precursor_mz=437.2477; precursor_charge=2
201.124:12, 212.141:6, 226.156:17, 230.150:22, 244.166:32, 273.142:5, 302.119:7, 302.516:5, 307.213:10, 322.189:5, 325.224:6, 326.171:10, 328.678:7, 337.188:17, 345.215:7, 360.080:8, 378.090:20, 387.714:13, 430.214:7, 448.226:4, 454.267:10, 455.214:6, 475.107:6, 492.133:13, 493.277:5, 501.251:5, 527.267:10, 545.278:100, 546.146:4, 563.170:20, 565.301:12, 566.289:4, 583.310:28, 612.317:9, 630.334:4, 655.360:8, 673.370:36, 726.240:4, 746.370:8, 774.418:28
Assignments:
  244.166 y2 +PK
  345.215 y3 +T
  448.226 y4 +C
  545.278 y5 +P
  273.142 y5 2+
  673.370 y6 +K
  337.188 y6 2+
  774.418 y7 +T
  387.714 y7 2+
  201.124 b2 +VT
  630.334 b6
  226.156 y2-H2O
  430.214 y4-H2O
  527.267 y5-H2O
  655.360 y6-H2O
  328.678 y6-NH3 2+
  612.317 b6-H2O
  212.141 int. TK-H2O
  230.150 int. TK
  302.119 int. PCT
Peptide candidates:
- VTKPCTPK, high
Calculated mass: 872.4790 Da; Share of listed intensity explained: 65%; Cleavages seen: 6 of 7; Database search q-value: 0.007; Observed mass: 872.481 Da; Order not fixed by the main ion series: P7-K8

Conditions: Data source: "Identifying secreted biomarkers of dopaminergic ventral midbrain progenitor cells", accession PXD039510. The sample was taken from Homo sapiens. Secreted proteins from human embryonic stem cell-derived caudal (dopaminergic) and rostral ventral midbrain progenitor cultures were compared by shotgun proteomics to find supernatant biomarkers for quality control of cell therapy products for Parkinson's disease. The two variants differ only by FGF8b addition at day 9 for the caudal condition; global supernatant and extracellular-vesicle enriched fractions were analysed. Enzyme: trypsin. Fragmentation | HCD.